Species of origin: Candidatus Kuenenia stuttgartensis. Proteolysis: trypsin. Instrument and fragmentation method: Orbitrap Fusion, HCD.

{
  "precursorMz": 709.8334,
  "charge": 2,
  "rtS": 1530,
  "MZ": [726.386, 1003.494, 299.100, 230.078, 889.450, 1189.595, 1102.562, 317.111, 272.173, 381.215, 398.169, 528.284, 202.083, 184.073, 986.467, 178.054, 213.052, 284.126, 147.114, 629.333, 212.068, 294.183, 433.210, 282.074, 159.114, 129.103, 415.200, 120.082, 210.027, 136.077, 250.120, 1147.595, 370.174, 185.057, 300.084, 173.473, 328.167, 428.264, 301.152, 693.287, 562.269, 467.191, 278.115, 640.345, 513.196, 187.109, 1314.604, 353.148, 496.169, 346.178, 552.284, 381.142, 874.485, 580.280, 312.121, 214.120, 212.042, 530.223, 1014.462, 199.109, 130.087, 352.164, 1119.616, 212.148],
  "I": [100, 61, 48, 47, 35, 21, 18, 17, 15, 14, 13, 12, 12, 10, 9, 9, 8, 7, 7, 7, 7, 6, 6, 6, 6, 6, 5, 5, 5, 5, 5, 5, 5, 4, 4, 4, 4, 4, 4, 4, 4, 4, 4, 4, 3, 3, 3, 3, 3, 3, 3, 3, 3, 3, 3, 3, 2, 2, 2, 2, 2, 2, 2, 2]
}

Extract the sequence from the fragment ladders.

The precursor sits at m/z 709.8334 with charge 2+, so the neutral mass is 1417.652 Da.

y ladder from the C-terminus, baseline water + proton = 19.018:
y1 147.114: +128.096 = K
y2 294.183: +147.069 = F
y3 381.215: +87.032 = S
y4 528.284: +147.069 = F
y5 629.333: +101.049 = T
y6 726.386: +97.053 = P
y7 889.450: +163.064 = Y
y8 1003.494: +114.044 = N
y9 1102.562: +99.068 = V
y10 1189.595: +87.033 = S
End of the y ladder to MH+: 229.06 = perhaps D + N (order unknown)

We read the b series from the N-terminus, starting from a proton (1.007):
b2 230.078: +229.071 = perhaps D + N (order unknown)
b3 317.111: +87.033 = S
b5 530.223: +213.112 = perhaps G + R, or N + V (order unknown)
b6 693.287: +163.064 = Y

Combined: <229.071>SVNYPTFSFK. These steps give only the mass of each gap.

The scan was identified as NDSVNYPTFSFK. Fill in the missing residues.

ND weighs 229.070, for the gap of 229.071.
Its calculated mass is 1417.651 Da, and the precursor gives 1417.652.

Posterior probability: 99%
Annotated peaks:
| m/z | ion |
|---|---|
| 120.082 | imm. F |
| 129.103 | y1-H2O |
| 130.087 | y1-NH3 |
| 136.077 | imm. Y |
| 147.114 | y1 |
| 159.114 | int(SV-CO) |
| 187.109 | int(SV) |
| 199.109 | int(PT) |
| 202.083 | a2 |
| 212.068 | b2-H2O |
| 213.052 | b2-NH3 |
| 214.120 | int(VN) |
| 230.078 | b2 |
| 250.120 | int(NY-CO) |
| 278.115 | int(NY) |
| 294.183 | y2 |
| 299.100 | b3-H2O |
| 300.084 | b3-NH3 |
| 301.152 | int(SVN) |
| 317.111 | b3 |
| 328.167 | int(PTF-H2O) |
| 346.178 | int(PTF) |
| 381.215 | y3 |
| 398.169 | b4-H2O |
| 433.210 | int(PTFS) |
| 513.196 | b5-NH3 |
| 528.284 | y4 |
| 530.223 | b5 |
| 580.280 | int(PTFSF) |
| 629.333 | y5 |
| 693.287 | b6 |
| 726.386 | y6 |
| 889.450 | y7 |
| 986.467 | y8-NH3 |
| 1003.494 | y8 |
| 1102.562 | y9 |
| 1189.595 | y10 |